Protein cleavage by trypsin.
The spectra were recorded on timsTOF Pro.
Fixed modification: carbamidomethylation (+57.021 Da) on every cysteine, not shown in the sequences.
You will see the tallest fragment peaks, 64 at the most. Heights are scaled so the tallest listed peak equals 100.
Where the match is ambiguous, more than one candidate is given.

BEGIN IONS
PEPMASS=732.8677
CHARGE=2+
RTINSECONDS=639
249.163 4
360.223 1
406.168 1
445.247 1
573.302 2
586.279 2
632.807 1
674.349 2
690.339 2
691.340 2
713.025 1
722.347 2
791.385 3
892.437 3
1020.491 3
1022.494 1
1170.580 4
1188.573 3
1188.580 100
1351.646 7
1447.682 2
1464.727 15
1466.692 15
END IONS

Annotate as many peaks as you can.
y_4 (360.223); y_7 +NSE (690.339); y_8 +T (791.385); y_9 +T (892.437); y_11 +GA (1020.491); y_13 +PA (1188.580); y_14 +Y (1351.646); b_4 (445.247); b_6 +GA (573.302); b_7 +T (674.349); y_13-H2O (1170.580); y_13-NH3++ (586.279); prec (1464.727)

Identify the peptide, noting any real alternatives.
LYPAGATTNSEGGVK (99%)

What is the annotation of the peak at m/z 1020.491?
m/z 1020.491 represents y_11, namely the last 11 residues (GATTNSEGGVK), charge 1+.

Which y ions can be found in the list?
y4, y7, y8, y9, y11, y13 and y14.

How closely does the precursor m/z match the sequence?
The calculated m/z is 732.8701, so the error is -3.3 ppm.

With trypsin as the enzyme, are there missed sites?
No site was missed.